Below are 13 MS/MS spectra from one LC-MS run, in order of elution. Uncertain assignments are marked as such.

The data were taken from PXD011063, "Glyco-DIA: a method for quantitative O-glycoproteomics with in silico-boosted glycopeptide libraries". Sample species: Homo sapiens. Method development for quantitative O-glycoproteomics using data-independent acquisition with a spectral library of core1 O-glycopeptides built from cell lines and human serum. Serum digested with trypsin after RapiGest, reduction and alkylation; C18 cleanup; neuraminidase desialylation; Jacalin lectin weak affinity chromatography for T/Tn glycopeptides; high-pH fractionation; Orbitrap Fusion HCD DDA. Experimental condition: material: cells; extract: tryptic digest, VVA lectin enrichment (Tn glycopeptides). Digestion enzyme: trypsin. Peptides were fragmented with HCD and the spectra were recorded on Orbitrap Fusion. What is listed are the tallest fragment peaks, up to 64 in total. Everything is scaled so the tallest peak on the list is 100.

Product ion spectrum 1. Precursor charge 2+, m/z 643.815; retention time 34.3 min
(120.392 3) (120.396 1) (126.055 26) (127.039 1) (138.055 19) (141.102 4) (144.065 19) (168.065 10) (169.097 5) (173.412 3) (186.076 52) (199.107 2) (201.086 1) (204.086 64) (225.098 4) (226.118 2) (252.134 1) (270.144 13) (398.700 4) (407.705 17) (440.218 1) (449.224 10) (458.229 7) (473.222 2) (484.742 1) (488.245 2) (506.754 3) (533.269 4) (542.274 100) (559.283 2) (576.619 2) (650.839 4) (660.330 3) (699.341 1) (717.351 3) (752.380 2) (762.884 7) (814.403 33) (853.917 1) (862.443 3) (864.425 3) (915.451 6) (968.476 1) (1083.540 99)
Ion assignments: 488.245 [y4], 559.283 [y5 +A], 660.330 [y6 +T], 717.351 [y7 +G], 814.403 [y8 +P], 407.705 [y8^2+], 915.451 [y9 +T], 458.229 [y9^2+], 506.754 [y10^2+ +P], 169.097 [b2 +AP], 270.144 [b3 +T], 968.476 [b10], 484.742 [b10^2+], 699.341 [y7-18], 398.700 [y8-18^2+], 449.224 [y9-18^2+], 252.134 [b3-18], 141.102 [a2], 138.055 [oxonium HexNAc fragment], 144.065 [oxonium HexNAc fragment], 168.065 [oxonium HexNAc-2H2O], 186.076 [oxonium HexNAc-H2O], 204.086 [oxonium HexNAc], 542.274 [Y0^2+], 1083.540 [Y0], 199.107 [internal-PT]
Suggested sequence: APTPGTASREP with O-linked sugar of composition HexNAc1 (+203.079 Da) (unlocalised) (0.90)
Observed mass: 1285.615 Da

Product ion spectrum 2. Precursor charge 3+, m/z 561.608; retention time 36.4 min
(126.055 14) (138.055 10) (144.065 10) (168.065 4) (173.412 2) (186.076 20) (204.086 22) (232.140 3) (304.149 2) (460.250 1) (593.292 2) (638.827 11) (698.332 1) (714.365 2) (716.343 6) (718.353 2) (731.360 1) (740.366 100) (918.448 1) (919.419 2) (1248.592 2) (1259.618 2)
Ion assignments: none
Suggested sequence: not identified
Observed mass: 1681.802 Da

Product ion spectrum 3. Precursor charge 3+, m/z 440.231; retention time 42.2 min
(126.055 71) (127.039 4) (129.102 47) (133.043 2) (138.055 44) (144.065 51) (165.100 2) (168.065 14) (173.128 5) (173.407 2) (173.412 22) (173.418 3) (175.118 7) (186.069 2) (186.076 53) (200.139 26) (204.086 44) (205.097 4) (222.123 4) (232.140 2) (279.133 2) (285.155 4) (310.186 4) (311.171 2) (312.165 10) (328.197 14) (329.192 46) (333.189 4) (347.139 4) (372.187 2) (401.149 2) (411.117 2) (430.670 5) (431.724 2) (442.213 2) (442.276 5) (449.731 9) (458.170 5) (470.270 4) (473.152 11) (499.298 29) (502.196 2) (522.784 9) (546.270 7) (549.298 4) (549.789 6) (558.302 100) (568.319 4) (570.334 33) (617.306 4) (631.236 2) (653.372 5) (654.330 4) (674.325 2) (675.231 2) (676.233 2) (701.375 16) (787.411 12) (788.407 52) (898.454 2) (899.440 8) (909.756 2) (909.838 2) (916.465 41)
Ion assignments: 175.118 [y1 +R], 232.140 [y2 +G], 329.192 [y3 +P], 165.100 [y3^2+], 442.276 [y4 +I], 499.298 [y5 +G], 570.334 [y6 +A], 701.375 [y7 +M], 788.407 [y8 +S], 916.465 [y9 +Q], 522.784 [y10^2+ +K], 200.139 [b2 +AK], 328.197 [b3 +Q], 546.270 [b5 +SM], 617.306 [b6 +A], 674.325 [b7 +G], 787.411 [b8 +I], 312.165 [y3-17], 898.454 [y9-18], 899.440 [y9-17], 449.731 [y9-18^2+], 310.186 [b3-18], 311.171 [b3-17], 138.055 [oxonium HexNAc fragment], 144.065 [oxonium HexNAc fragment], 168.065 [oxonium HexNAc-2H2O], 186.076 [oxonium HexNAc-H2O], 204.086 [oxonium HexNAc], 558.302 [Y0^2+], 347.139 [internal-QSM]
Suggested sequence: AKQS(O-HexNAc1)MAGIPGR (0.90)
Observed mass: 1317.671 Da; Residues the ladder does not order: none

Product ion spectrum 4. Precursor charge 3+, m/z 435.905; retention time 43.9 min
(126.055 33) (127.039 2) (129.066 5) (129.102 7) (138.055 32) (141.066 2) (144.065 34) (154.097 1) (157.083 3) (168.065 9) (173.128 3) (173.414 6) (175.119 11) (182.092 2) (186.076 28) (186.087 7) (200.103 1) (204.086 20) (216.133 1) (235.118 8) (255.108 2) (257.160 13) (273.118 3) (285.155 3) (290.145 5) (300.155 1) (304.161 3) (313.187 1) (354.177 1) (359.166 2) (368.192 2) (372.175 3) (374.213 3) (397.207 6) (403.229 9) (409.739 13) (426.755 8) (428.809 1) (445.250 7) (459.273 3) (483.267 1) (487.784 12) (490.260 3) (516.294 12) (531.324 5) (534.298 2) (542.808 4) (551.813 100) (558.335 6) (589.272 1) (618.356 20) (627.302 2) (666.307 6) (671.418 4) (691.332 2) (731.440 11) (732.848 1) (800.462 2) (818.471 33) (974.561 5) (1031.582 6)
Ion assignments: 175.119 [y1 +R], 304.161 [y2 +E], 403.229 [y3 +V], 531.324 [y4 +K], 618.356 [y5 +S], 731.440 [y6 +L], 818.471 [y7 +S], 409.739 [y7^2+], 459.273 [y8^2+ +V], 974.561 [y9 +G], 487.784 [y9^2+], 1031.582 [y10 +G], 516.294 [y10^2+], 129.066 [b2 +AG], 186.087 [b3 +G], 285.155 [b4 +V], 257.160 [y4-18^2+], 800.462 [y7-18], 354.177 [b5-18], 138.055 [oxonium HexNAc fragment], 144.065 [oxonium HexNAc fragment], 168.065 [oxonium HexNAc-2H2O], 186.076 [oxonium HexNAc-H2O], 204.086 [oxonium HexNAc], 551.813 [Y0^2+], 216.133 [internal-SK]
Suggested sequence: AGGVSLSKVER + O-linked sugar of composition HexNAc1 (+203.079 Da) (site open) (0.90)
Observed mass: 1304.693 Da

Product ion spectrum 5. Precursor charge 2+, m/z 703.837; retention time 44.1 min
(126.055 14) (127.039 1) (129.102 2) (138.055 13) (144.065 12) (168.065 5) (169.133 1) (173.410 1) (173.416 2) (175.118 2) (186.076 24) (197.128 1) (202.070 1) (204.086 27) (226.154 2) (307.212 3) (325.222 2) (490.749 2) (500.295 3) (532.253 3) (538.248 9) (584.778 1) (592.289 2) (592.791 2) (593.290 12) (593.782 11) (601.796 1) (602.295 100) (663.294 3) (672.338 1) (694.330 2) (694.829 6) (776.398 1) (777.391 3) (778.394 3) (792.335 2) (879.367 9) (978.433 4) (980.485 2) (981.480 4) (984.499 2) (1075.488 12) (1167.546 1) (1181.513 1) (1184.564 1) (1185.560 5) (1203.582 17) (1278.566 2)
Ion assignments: 175.118 [y1 +R], 532.253 [y4 +PME], 663.294 [y5 +M], 792.335 [y6 +E], 879.367 [y7 +S], 978.433 [y8 +V], 1075.488 [y9 +P], 538.248 [y9^2+], 226.154 [b2 +KP], 325.222 [b3 +V], 672.338 [b6 +SEM], 307.212 [b3-18], 138.055 [oxonium HexNAc fragment], 144.065 [oxonium HexNAc fragment], 168.065 [oxonium HexNAc-2H2O], 186.076 [oxonium HexNAc-H2O], 204.086 [oxonium HexNAc], 602.295 [Y0^2+], 1203.582 [Y0], 169.133 [internal-PV-28], 197.128 [internal-PV]
Suggested sequence: KPVS(O-HexNAc1)EMPMER (0.90)
Observed mass: 1405.659 Da; Residues the ladder does not order: P7-E9

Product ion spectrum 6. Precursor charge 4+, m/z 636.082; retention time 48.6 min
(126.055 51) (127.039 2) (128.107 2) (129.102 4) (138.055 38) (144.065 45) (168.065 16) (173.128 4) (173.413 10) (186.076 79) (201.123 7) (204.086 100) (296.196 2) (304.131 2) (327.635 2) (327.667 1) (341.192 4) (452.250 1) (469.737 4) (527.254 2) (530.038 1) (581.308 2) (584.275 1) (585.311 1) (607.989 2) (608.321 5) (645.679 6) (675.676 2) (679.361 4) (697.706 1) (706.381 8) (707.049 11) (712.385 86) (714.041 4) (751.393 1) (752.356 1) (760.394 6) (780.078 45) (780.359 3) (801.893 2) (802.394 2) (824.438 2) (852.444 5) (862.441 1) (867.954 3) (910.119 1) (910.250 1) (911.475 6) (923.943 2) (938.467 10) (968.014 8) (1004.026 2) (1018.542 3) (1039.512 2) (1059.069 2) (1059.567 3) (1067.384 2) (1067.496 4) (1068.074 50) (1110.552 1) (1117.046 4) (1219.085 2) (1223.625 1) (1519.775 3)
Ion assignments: 341.192 [y3 +HGK], 938.467 [y8], 469.737 [y8^2+], 1039.512 [y9 +T], 1110.552 [y10 +A], 1223.625 [y11 +L], 1519.775 [y14 +PQA], 760.394 [y14^2+], 824.438 [y15^2+ +K], 867.954 [y16^2+ +S], 911.475 [y17^2+ +S], 607.989 [y17^3+], 968.014 [y18^2+ +L], 645.679 [y18^3+], 1018.542 [y19^2+ +T], 679.361 [y19^3+], 201.123 [b2 +VT], 129.102 [y1-18], 751.393 [y14-18^2+], 296.196 [b3-18], 173.128 [a2], 138.055 [oxonium HexNAc fragment], 144.065 [oxonium HexNAc fragment], 168.065 [oxonium HexNAc-2H2O], 186.076 [oxonium HexNAc-H2O], 204.086 [oxonium HexNAc], 585.311 [Y1^4+], 712.385 [Y0^3+], 780.078 [Y1^3+], 1068.074 [Y0^2+], 608.321 [y17^3+ 13C]
Suggested sequence: VTLSSKPQALATPNKEEHGK plus O-linked sugar of composition HexNAc2 (+406.159 Da), site not determined (0.90)
Observed mass: 2540.299 Da

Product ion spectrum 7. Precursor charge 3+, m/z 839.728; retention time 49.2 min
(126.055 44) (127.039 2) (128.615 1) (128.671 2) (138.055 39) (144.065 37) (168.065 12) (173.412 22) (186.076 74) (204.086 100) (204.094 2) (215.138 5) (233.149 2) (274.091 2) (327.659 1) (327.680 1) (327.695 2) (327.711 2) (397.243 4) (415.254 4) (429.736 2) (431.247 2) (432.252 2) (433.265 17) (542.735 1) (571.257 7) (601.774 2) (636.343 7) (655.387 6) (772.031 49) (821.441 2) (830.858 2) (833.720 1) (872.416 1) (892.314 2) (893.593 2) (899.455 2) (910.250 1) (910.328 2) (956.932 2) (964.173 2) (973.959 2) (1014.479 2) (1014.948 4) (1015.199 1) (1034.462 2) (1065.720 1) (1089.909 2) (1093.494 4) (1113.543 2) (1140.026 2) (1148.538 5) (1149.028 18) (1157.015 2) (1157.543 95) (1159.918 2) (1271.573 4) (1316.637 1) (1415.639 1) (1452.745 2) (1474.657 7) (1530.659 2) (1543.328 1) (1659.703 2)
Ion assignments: none
Suggested sequence: unknown
Observed mass: 2516.162 Da

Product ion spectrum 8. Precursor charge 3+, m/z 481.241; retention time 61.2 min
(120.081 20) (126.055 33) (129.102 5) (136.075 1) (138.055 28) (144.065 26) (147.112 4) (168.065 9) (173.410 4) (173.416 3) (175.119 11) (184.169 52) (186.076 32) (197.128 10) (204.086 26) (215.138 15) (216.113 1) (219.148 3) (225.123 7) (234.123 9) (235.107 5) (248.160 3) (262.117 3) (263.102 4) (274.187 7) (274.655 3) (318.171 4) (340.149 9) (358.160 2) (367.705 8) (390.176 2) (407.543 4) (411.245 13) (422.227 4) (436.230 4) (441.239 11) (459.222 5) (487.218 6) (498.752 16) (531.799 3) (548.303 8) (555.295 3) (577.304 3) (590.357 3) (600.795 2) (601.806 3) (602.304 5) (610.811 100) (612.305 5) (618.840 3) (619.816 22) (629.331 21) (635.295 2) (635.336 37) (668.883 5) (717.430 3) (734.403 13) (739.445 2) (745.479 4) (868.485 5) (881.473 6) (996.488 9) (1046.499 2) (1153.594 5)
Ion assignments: 175.119 [y1 +R], 274.187 [y2 +V], 411.245 [y3 +H], 548.303 [y4 +H], 274.655 [y4^2+], 635.336 [y5 +S], 318.171 [y5^2+], 734.403 [y6 +V], 367.705 [y6^2+], 881.473 [y7 +F], 441.239 [y7^2+], 498.752 [y8^2+ +D], 555.295 [y9^2+ +L], 358.160 [b3 +ELD], 225.123 [b2-18], 340.149 [b3-18], 487.218 [b4-18], 1046.499 [b9-18], 215.138 [a2], 138.055 [oxonium HexNAc fragment], 144.065 [oxonium HexNAc fragment], 168.065 [oxonium HexNAc-2H2O], 186.076 [oxonium HexNAc-H2O], 204.086 [oxonium HexNAc], 619.816 [Y0^2+], 235.107 [internal-DF-28], 263.102 [internal-DF], 120.081 [immonium F]
Suggested sequence: ELDFVS(O-HexNAc1)HHVR (0.90)
Observed mass: 1440.701 Da; Residues the ladder does not order: none

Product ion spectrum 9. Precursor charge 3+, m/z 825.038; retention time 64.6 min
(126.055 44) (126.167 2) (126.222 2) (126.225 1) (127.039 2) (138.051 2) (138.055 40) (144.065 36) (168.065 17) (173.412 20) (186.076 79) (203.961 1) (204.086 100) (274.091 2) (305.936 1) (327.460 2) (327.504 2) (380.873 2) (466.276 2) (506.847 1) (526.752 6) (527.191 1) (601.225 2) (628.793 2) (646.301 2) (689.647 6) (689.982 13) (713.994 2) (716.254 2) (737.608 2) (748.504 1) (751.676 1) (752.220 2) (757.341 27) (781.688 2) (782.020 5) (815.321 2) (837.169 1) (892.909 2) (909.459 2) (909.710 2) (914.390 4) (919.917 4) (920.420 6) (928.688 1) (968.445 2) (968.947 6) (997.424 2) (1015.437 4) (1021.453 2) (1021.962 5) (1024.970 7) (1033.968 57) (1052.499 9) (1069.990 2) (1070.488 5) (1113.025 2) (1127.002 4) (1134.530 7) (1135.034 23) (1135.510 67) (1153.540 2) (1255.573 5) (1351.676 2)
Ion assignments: 466.276 [y3 +RYK], 1052.499 [y9], 526.752 [y9^2+], 1153.540 [y10 +T], 1351.676 [y12 +VV], 919.917 [y17^2+], 968.445 [y18^2+ +P], 601.225 [b6], 716.254 [b7 +D], 815.321 [b8 +V], 914.390 [b9 +V], 1015.437 [b10 +T], 997.424 [b10-18], 138.055 [oxonium HexNAc fragment], 144.065 [oxonium HexNAc fragment], 168.065 [oxonium HexNAc-2H2O], 186.076 [oxonium HexNAc-H2O], 204.086 [oxonium HexNAc], 689.647 [Y0^3+], 757.341 [Y1^3+], 1033.968 [Y0^2+], 1135.510 [Y1^2+], 689.982 [Y0^3+ 13C], 920.420 [y17^2+ 13C]
Suggested sequence: MPGAEDDVVTPGTSEDRYK, carrying O-linked sugar of composition HexNAc2 (+406.159 Da) at an undetermined site (0.90)
Observed mass: 2472.092 Da

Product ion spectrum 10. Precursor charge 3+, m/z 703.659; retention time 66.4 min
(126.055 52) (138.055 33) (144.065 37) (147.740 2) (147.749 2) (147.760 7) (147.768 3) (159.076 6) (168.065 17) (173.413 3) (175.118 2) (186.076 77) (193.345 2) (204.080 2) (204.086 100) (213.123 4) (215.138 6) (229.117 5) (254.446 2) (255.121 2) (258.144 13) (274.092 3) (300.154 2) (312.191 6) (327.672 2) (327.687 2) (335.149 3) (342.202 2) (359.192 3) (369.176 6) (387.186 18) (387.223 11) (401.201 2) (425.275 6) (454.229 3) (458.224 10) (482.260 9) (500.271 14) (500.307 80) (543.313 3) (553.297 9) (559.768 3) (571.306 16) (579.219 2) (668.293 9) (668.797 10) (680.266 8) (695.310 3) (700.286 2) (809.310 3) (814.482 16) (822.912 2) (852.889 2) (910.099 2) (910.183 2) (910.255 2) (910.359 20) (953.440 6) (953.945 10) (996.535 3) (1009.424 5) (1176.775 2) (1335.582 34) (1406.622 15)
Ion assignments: 175.118 [y1 +R], 335.149 [y2 +C(cam)], 579.219 [y4 +DE], 680.266 [y5 +T], 809.310 [y6 +E], 910.359 [y7 +T], 1009.424 [y8 +V], 1335.582 [y11 +PTQ], 668.293 [y11^2+], 1406.622 [y12 +A], 159.076 [b2 +SA], 258.144 [b3 +V], 387.186 [b4 +E], 500.271 [b5 +I], 571.306 [b6 +A], 996.535 [b10], 369.176 [b4-18], 482.260 [b5-18], 553.297 [b6-18], 359.192 [a4], 543.313 [a6], 138.055 [oxonium HexNAc fragment], 144.065 [oxonium HexNAc fragment], 168.065 [oxonium HexNAc-2H2O], 186.076 [oxonium HexNAc-H2O], 204.086 [oxonium HexNAc], 953.440 [Y0^2+], 229.117 [internal-VE], 300.154 [internal-AVE], 342.202 [internal-VEI], 458.224 [internal-QVTE], 668.797 [y11^2+ 13C], 953.945 [Y0^2+ 13C]
Suggested sequence: SAVEIAPTQVTETDEC(cam)R + O-linked sugar of composition HexNAc1 (+203.079 Da) (site open) (0.90)
Observed mass: 2107.955 Da

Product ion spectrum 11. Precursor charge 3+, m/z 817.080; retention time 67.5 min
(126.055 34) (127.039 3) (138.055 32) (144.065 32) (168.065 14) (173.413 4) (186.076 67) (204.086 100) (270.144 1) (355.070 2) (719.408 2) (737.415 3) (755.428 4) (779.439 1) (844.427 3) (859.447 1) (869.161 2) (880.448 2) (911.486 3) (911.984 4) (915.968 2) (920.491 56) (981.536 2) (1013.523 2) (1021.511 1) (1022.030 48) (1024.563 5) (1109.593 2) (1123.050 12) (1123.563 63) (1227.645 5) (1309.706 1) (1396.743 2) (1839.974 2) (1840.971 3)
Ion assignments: none
Suggested sequence: no peptide assigned
Observed mass: 2448.218 Da

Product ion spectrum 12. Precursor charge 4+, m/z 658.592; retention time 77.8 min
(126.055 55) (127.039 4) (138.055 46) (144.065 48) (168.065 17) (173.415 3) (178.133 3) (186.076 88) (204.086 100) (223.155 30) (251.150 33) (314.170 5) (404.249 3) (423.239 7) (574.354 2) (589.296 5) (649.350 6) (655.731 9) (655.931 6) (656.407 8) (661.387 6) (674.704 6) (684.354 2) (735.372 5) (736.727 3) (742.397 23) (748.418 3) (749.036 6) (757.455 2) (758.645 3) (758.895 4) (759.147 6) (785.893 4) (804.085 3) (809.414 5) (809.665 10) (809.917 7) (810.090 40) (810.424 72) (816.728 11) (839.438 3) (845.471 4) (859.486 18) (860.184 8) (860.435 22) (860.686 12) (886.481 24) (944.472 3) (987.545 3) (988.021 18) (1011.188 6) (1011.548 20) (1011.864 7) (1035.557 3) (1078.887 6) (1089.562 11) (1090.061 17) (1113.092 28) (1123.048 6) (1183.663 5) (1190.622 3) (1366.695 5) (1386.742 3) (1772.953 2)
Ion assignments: none
Suggested sequence: no confident match
Observed mass: 2630.339 Da

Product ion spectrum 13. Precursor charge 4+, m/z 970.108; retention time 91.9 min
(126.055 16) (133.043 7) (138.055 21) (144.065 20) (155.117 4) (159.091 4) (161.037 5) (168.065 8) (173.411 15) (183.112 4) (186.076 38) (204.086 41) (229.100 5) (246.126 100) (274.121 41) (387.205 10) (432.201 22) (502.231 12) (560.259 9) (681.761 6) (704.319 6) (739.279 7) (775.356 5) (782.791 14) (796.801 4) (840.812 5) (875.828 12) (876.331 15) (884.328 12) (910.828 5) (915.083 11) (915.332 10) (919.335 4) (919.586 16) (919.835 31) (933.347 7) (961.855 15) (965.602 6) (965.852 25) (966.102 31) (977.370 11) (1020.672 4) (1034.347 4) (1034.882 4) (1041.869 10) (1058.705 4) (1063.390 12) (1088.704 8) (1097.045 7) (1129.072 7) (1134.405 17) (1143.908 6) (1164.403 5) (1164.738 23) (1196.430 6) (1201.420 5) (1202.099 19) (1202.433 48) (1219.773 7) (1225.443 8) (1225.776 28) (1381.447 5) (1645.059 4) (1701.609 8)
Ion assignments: 432.201 [y3 +PC(cam)R], 560.259 [y4 +Q], 681.761 [y11^2+], 782.791 [y13^2+ +SD], 875.828 [y14^2+ +W], 933.347 [y15^2+ +D], 961.855 [y16^2+ +G], 1041.869 [y17^2+ +C(cam)], 1020.672 [y25^3+], 1134.405 [y28^3+ +LDI], 274.121 [b2 +C(cam)I], 387.205 [b3 +L], 502.231 [b4 +D], 796.801 [b13^2+], 133.043 [a1], 246.126 [a2], 138.055 [oxonium HexNAc fragment], 144.065 [oxonium HexNAc fragment], 168.065 [oxonium HexNAc-2H2O], 186.076 [oxonium HexNAc-H2O], 204.086 [oxonium HexNAc], 919.335 [Y0^4+], 1225.443 [Y0^3+], 159.091 [immonium W], 876.331 [y14^2+ 13C], 919.586 [Y0^4+ 13C], 919.835 [Y0^4+ 13C2], 1225.776 [Y0^3+ 13C]
Suggested sequence: C(cam)ILDIYHC(cam)DGDDDC(cam)GDWSDESDC(cam)SSHQPC(cam)R, carrying O-linked sugar of composition HexNAc1 (+203.079 Da) at an undetermined site (0.90)
Observed mass: 3876.403 Da